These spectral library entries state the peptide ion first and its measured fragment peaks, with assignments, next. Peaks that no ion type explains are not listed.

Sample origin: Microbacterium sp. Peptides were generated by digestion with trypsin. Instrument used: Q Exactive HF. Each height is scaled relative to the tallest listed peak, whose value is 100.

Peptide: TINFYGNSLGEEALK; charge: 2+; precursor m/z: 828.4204
(120.081, 19)[F immonium] (129.102, 14)[y1-H2O] (130.087, 6)[y1-NH3] (136.076, 21)[Y immonium]
(147.113, 8)[y1] (187.144, 100)[a2] (215.140, 37)[b2] (234.124, 41)[internal-NF-CO]
(262.119, 19)[internal-NF] (329.182, 35)[b3] (425.183, 4)[internal-NFY] (646.339, 19)[y6]
(846.461, 9)[y8] (1017.520, 62)[y10] (1180.591, 51)[y11] (1327.657, 16)[y12]
(1441.690, 19)[y13]
How sure: near certain

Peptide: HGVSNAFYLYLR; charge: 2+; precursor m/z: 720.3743
(110.072, 100)[H immonium] (112.087, 2)[R-NH3 immonium] (120.081, 3)[F immonium] (136.076, 4)[Y immonium]
(158.093, 4)[y1-NH3] (167.093, 10)[a2] (175.119, 35)[y1] (195.088, 51)[b2]
(276.146, 21)[b3-H2O] (294.156, 11)[b3] (564.357, 3)[y4] (874.484, 10)[y6]
(945.517, 4)[y7] (1059.567, 4)[y8] (1146.593, 28)[y9] (1245.658, 18)[y10]
(1302.686, 33)[y11]
How sure: near certain

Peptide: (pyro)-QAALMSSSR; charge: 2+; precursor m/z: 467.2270
(86.097, 100)[L/I immonium] (175.119, 9)[y1] (339.203, 12)[a4] (349.182, 3)[y3]
(367.197, 5)[b4] (436.214, 27)[y4] (567.255, 29)[y5]
How sure: near certain